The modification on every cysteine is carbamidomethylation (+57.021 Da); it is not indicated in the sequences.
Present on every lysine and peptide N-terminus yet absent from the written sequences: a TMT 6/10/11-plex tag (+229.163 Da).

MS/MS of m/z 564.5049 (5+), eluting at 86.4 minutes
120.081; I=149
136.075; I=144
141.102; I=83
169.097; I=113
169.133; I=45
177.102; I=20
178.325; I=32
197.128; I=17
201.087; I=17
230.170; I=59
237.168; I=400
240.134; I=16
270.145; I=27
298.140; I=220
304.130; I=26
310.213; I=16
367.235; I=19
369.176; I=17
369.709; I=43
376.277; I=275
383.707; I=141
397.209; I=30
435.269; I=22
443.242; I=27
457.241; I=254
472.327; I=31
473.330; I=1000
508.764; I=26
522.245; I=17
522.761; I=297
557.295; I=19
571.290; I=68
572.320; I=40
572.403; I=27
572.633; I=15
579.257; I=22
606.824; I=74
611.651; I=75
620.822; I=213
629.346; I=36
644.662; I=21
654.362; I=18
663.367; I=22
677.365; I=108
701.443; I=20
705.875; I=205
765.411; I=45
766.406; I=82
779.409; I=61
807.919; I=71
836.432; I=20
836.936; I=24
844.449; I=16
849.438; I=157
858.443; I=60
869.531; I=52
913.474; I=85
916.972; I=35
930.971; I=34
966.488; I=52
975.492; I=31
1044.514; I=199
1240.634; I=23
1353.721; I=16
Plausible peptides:
1) LNDGHFMPVLGFGTYAPAEVPK [confident]
Mods: only the fixed ones | Molecular formula: C126[13C]8H202N28[15N]2O34S | Error: -1.7 ppm | Explained intensity: 88% | Observed mass: 2817.488 Da
Marked peaks: imm F at 120.081, imm Y at 136.075, int AP-CO at 141.102, int AP at 169.097, int PV-CO at 169.133, int PV at 197.128, int AE at 201.087, whole tag at 230.170, y2^2 at 237.168, int APA at 240.134, int PAE at 298.140, int PVL at 310.213, int PVLG at 367.235, int APAE at 369.176, y1 at 376.277, b5^2 at 383.707, int PAEV at 397.209, y6^2 at 435.269, b6^2 at 457.241, y2 at 473.330, b7^2 at 522.761, b8^2 at 571.290, b3 at 572.320, y3 at 572.403, b9^2 at 620.822, b4 at 629.346, b10^2 at 677.365, y4 at 701.443, b11^2 at 705.875, b5 at 766.406, b12^2 at 779.409, b13^2 at 807.919, b14-H2O^2 at 849.438, b14^2 at 858.443, y6 at 869.531, b6 at 913.474, b15-H2O^2 at 930.971, b16-H2O^2 at 966.488, b16^2 at 975.492, b7 at 1044.514, b9 at 1240.634, b10 at 1353.721

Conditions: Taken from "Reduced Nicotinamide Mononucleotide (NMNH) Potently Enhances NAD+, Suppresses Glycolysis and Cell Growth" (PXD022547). Sample from Homo sapiens. Conditions of this sample: material: cultured cells. Proteins were subjected to digestion with trypsin. The measurements used Orbitrap Fusion Lumos as the mass spectrometer and HCD for fragmentation.